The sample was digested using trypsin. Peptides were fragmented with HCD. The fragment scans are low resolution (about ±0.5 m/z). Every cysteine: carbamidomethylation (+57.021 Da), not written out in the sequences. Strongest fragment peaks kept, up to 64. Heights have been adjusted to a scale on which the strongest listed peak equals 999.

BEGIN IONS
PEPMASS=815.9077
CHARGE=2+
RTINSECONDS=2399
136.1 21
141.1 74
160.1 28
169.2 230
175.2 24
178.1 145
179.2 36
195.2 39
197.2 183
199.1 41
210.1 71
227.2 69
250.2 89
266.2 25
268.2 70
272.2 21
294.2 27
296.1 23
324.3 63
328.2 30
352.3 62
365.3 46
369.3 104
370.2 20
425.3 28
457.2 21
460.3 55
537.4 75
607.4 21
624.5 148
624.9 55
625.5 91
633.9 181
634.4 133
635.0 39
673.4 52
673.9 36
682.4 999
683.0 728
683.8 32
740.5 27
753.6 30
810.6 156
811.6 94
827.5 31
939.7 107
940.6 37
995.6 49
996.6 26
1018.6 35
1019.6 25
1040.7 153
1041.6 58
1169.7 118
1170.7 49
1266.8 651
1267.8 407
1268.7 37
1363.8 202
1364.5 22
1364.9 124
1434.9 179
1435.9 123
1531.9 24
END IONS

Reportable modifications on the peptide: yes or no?
Nope.

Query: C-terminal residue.
That is arginine (R).

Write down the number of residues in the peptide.
Peptide length = 16 residues.

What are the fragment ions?
175.2 -> y1; 272.2 -> y2; 369.3 -> y3; 537.4 -> y5; 624.5 -> y6; 753.6 -> y7; 810.6 -> y8; 939.7 -> y9; 1040.7 -> y10; 1169.7 -> y11; 1266.8 -> y12; 633.9 -> y12(2+); 1363.8 -> y13; 682.4 -> y13(2+); 1434.9 -> y14; 1531.9 -> y15; 197.2 -> b2; 268.2 -> b3; 365.3 -> b4; 352.3 -> y3-NH3; 607.4 -> y6-NH3; 250.2 -> b3-H2O; 169.2 -> a2; 370.2 -> y3+i; 811.6 -> y8+i; 940.6 -> y9+i; 1041.6 -> y10+i; 1170.7 -> y11+i; 1267.8 -> y12+i; 1435.9 -> y14+i

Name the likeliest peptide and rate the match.
VPAPPETEGESPAPPR, confident

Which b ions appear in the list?
b2, b3 and b4.

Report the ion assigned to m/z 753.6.
The ion y7 accounts for m/z 753.6: the last 7 residues (ESPAPPR), charge 1+.

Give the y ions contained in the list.
y1, y2, y3, y5, y6, y7, y8, y9, y10, y11, y12, y13, y14 and y15.

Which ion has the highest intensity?
The peak at m/z 682.4 comes from y13(2+), that is, the last 13 residues (PPETEGESPAPPR), charge 2+.